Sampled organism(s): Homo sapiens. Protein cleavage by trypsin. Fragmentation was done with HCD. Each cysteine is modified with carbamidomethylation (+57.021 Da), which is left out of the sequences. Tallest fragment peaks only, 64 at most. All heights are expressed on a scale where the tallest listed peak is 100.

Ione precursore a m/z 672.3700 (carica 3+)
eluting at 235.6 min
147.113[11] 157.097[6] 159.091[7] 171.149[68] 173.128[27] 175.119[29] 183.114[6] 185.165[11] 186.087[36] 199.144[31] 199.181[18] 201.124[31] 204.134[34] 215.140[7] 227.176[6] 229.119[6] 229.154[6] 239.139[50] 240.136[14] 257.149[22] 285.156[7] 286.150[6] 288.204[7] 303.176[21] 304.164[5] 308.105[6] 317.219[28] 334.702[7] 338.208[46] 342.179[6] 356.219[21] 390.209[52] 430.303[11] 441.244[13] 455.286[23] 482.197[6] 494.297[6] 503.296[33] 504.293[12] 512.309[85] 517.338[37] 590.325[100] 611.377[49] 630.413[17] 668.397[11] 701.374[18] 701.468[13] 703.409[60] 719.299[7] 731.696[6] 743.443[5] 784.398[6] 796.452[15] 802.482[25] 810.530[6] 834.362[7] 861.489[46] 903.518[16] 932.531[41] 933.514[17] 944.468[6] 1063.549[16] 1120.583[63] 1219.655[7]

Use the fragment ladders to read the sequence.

Precursor m/z = 672.3700, charge = 3+, neutral mass = 2014.088 Da.

y fragments, read from the C-terminus, starting with one water and one proton (19.018):
y1 147.113: +128.095 = K
y2 204.134: +57.021 = G
y3 317.219: +113.085 = L/I
y4 430.303: +113.084 = L/I
y5 517.338: +87.035 = S
y6 630.413: +113.075 = L/I
y8 861.489: +231.076 = a gap that could be A + C(+57.02)
y9 932.531: +71.042 = A
y11 1120.583: +188.052 = a gap that could be G + M
y12 1219.655: +99.072 = V
Subtract the last y ion from the whole peptide (MH+): 795.44 = a gap that this step does not resolve

b series, reading in from the N-terminus, initial value a proton (1.007):
b2 257.149: +256.142 = a gap that could be K + Q
b3 356.219: +99.070 = V
b4 455.286: +99.067 = V
b5 512.309: +57.023 = G
b6 611.377: +99.068 = V
b7 668.397: +57.020 = G
b8 796.452: +128.055 = Q

The steps fix <256.142>VVGVGQV<188.052>A<231.076>LSLLGK, where a mass stands for residues that they leave open. L = Leu or Ile.

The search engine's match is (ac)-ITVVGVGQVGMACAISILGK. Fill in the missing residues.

Gap 256.142 -> (ac)-IT (256.142)
Gap 188.052 -> GM (188.062)
Gap 231.076 -> C(cam)A (231.068)
The peptide's calculated mass is 2014.096 Da.

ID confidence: 99%
Peak assignments:
| m/z | ion |
|---|---|
| 512.309 | b5 |
| 171.149 | int. VV-CO |
| 1120.583 | y11 |
| 239.139 | b2-H2O |
| 611.377 | b6 |
| 338.208 | b3-H2O |
| 861.489 | y8 |
| 932.531 | y9 |
| 517.338 | y5 |
| 186.087 | int. GQ |
| 204.134 | y2 |
| 199.144 | int. VV |
| 201.124 | int. TV |
| 317.219 | y3 |
| 173.128 | int. TV-CO |
| 455.286 | b4 |
| 257.149 | b2 |
| 356.219 | b3 |
| 199.181 | int. IL-CO |
| 630.413 | y6 |
| 796.452 | b8 |
| 147.113 | y1 |
| 668.397 | b7 |
| 430.303 | y4 |
| 285.156 | int. VGQ |
| 1219.655 | y12 |
| 342.179 | int. GVGQ |
| 494.297 | b5-H2O |
| 183.114 | int. TV-H2O |
| 229.154 | a2 |
| 227.176 | int. IL |
| 157.097 | int. VG |